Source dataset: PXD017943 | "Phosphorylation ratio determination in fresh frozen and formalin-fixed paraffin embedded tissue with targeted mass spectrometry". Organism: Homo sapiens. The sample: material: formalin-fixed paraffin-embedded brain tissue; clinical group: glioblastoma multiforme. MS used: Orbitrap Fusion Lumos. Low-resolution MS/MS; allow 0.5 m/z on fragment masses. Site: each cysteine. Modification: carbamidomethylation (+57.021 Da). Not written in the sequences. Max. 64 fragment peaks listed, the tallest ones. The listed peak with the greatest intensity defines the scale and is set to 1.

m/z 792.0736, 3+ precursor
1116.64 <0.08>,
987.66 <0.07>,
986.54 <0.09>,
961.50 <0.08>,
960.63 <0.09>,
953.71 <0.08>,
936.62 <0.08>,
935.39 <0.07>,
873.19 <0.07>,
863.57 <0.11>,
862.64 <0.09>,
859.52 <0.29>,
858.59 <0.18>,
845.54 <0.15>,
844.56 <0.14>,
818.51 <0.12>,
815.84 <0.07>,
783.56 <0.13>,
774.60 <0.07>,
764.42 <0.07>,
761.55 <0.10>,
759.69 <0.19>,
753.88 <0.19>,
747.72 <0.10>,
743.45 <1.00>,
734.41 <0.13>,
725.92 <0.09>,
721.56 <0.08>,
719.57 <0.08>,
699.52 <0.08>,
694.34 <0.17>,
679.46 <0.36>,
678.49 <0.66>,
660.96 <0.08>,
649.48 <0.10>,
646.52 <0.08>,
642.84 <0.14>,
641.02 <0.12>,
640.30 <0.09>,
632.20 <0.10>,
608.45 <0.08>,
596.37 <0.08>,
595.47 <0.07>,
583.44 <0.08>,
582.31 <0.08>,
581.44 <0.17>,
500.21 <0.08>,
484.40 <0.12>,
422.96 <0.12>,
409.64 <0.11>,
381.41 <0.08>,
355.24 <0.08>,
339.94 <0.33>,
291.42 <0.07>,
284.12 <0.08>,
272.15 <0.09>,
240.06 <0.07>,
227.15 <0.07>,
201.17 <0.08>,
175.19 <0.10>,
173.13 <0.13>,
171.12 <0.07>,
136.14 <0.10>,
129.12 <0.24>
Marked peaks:
175.19  y1 +R
484.40  y4 +PLV
581.44  y5 +P
291.42  y5²⁺
678.49  y6 +P
339.94  y6²⁺
859.52  y7 +T[+79.9663]
960.63  y8 +T
774.60  y15²⁺
201.17  b2 +EA
761.55  y7-H3PO4
381.41  y7-H3PO4²⁺
862.64  y8-H3PO4
284.12  b3-H2O
355.24  b4-H2O
953.71  b10-H2O
649.48  b14-H2O²⁺
173.13  a2
759.69  parent-H3PO4³⁺
582.31  y5+i
679.46  y6+i
Likeliest peptide: EATAQKPTGSVGSTVTT[+79.9663]PPPLVR 95%
Chemical formula: C99H169N28O37P | Share of listed intensity explained: 39% | Bond coverage: 8 of 22 | Source protein: Transcriptional repressor p66-alpha (GATAD2A, Q86YP4) | Residues: 173-195 | Measured neutral mass: 2373.199 Da